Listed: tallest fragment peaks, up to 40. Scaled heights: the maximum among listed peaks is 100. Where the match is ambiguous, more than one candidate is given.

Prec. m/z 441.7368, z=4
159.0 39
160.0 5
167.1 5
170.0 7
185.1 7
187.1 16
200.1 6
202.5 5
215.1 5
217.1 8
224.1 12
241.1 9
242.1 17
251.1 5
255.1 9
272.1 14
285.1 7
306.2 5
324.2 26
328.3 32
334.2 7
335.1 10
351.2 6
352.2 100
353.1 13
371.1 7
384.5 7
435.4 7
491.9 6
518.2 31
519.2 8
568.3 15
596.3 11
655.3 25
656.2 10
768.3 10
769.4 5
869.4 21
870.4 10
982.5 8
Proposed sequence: R[Label:13C(6)15N(4)]GQPFWLTLHFEGR[Label:13C(6)15N(4)]
Assignment confidence: 0.99
Modifications: a heavy SILAC label on R1 and a heavy SILAC label on R14 | Theoretical neutral mass: 1762.9170 Da | Precursor mass error: +0.6 ppm | Matched intensity: 77% | Protein match: Protein-glutamine gamma-glutamyltransferase 2 (TGM2, P21980) | Protein positions: 35-48 | Neutral mass: 1762.918 Da | Order not fixed by the main ion series: R1-G2, P4-F5
Interpreted peaks:
ion	m/z
immonium W	159.0
y1-H2O	167.1
y1	185.1
b2	224.1
y2	242.1
a3	324.2
y8^3+ or y5^2+	328.3
b3-H2O	334.2
b3-NH3	335.1
b3	352.2
y3	371.1
y7^2+	435.4
y8^2+	491.9
y4	518.2
y4 M+1	519.2
a5	568.3
b5	596.3
y5	655.3
y5 M+1	656.2
y6	768.3
y6 M+1	769.4
y7	869.4
y7 M+1	870.4
y8	982.5

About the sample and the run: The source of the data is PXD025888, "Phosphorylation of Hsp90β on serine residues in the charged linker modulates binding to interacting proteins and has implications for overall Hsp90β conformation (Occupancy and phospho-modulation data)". The sample is from Homo sapiens. Instrument: Orbitrap Fusion. The fragment scans are low resolution (about ±0.5 m/z).